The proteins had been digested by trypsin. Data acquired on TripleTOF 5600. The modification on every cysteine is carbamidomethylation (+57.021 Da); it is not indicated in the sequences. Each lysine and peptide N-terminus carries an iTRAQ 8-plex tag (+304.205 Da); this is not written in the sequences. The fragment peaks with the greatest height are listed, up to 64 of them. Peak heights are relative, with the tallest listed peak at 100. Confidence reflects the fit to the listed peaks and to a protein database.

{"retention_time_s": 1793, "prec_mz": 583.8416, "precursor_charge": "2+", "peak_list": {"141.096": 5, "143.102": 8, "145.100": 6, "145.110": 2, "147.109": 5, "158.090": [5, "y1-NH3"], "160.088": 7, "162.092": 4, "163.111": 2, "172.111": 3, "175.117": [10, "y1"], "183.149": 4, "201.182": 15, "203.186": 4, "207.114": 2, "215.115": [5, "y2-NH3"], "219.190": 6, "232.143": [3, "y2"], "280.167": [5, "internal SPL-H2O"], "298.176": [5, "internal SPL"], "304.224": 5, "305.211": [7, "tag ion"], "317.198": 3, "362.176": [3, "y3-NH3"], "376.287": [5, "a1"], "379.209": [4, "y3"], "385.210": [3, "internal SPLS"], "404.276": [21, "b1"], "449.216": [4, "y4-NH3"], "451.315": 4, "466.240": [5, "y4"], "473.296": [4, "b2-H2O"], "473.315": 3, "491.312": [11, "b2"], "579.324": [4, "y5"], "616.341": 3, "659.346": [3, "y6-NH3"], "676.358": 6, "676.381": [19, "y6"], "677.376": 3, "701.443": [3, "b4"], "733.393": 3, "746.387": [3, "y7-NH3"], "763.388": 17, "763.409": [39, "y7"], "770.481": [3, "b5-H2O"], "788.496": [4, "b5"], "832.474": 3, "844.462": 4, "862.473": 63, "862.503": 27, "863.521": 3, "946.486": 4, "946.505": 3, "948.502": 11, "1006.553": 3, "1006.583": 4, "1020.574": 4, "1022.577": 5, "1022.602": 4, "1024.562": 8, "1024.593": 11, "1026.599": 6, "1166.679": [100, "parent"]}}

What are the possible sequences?
VSPLSFGR (high, 99%)